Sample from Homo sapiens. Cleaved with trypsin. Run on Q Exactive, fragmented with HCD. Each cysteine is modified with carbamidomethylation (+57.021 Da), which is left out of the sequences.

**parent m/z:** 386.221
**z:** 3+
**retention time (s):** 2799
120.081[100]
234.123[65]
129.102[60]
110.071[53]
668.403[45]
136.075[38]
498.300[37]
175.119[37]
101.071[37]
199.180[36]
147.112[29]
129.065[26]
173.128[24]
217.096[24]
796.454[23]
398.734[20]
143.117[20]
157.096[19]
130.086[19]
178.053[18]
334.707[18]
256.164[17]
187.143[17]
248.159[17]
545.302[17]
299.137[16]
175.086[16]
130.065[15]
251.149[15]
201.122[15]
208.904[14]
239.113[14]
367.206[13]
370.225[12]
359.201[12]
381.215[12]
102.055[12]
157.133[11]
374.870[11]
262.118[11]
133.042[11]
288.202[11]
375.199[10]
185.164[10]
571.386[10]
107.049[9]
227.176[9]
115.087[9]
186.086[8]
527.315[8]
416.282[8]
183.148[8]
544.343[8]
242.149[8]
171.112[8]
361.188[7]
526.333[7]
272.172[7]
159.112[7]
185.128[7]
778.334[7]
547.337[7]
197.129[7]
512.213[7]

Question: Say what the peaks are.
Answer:
y(1) 147.11
y(2) 248.16
y(4) 498.30
y(6) 668.40
y(6)(2+) 334.71
y(7)(2+) 370.23
y(8) 796.45
y(8)(2+) 398.73
b(2) 262.12
b(3) 361.19
y(1)-H2O 129.10
y(1)-NH3 130.09
y(3)-H2O 367.21
a(2) 234.12
internal GAG 186.09
internal AGI 242.15
internal FVGA 375.20
Imm-H 110.07
Imm-F 120.08

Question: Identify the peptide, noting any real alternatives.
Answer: NFVGAGIIHTK
Reliability: 0.99

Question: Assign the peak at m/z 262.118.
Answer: Peak at m/z 262.118, assigned b(2): the first 2 residues (NF), charge 1+.

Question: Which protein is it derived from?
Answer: AP-2 complex subunit alpha-2 (AP2A2, O94973), residues 887 to 897.

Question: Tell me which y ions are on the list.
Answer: y1, y2, y4, y6, y7 and y8.

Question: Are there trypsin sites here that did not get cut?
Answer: It has none.